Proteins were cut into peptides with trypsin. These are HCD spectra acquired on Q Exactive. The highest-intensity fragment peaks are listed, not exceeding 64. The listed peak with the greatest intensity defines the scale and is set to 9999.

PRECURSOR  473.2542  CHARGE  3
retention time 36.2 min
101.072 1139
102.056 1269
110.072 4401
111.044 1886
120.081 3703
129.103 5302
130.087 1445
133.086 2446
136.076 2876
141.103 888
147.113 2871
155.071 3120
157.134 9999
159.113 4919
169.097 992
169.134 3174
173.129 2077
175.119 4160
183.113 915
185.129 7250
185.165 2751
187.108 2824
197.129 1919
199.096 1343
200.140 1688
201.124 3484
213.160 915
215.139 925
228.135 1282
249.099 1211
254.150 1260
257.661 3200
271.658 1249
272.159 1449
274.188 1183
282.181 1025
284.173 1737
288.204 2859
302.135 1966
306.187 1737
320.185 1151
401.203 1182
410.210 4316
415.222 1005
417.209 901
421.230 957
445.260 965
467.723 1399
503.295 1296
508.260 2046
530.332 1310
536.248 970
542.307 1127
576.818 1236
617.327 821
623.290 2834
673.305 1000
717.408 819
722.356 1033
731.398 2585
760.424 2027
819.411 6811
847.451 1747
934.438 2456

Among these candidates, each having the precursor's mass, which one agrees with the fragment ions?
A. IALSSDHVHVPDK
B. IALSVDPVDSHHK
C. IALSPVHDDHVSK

B, that is, IALSVDPVDSHHK.

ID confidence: 98%
Peak assignments: 157.134 = a2, 185.129 = b2, 819.411 = y7, 129.103 = y1-H2O, 110.072 = immonium H, 410.210 = y7++, 147.113 = y1, 623.290 = y5, 934.438 = y8, 508.260 = y4, 302.135 = internal SVD, 284.173 = y2, 272.159 = internal ALS, 130.087 = y1-NH3, 467.723 = y8++, 254.150 = internal ALS-H2O, 401.203 = y7-H2O++, 722.356 = y6, 415.222 = internal LSVD, 673.305 = internal PVDSHH, 536.248 = internal PVDSH, 421.230 = y3